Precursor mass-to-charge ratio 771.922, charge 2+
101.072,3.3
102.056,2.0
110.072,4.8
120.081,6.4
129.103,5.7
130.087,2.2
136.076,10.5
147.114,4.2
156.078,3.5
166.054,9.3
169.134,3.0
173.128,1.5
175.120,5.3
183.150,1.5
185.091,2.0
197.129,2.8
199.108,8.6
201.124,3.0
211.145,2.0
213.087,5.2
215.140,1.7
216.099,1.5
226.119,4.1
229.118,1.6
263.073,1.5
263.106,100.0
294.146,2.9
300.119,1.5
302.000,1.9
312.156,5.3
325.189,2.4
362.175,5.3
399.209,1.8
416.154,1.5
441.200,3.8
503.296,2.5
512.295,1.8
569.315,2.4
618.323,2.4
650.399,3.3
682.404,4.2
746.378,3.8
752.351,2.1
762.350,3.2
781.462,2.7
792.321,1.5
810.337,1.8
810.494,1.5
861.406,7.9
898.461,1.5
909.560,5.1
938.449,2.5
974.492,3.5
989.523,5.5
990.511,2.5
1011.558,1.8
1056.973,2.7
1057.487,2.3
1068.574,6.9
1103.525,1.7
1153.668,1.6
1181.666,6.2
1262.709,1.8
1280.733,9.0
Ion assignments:
- 166.054: y1
- 263.106: y2
- 362.175: y3
- 898.461: b8
- 1011.558: b9
- 1068.574: b10
- 1181.666: b11
- 1280.733: b12
- 199.108: y2-CH4SO
- 1262.709: b12-H2O
- 102.056: a1
- 1153.668: a11
- 169.134: PV-CO internal
- 197.129: PV internal
- 399.209: PVMA internal
- 512.295: PVMAL internal
- 569.315: PVMALG internal
Peptide: EEIKPVMALGIVPM(ox) (prob. 40%); alternatively EEIKPVMALGIVP(ox)M (prob. 5%)
Localization is not certain.
Neutral mass: 1541.829 Da

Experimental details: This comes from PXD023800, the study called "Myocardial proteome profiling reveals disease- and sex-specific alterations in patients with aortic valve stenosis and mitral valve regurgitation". This sample is of Homo sapiens origin. Enzymatic digestion was performed using trypsin. Peptides were fragmented with HCD.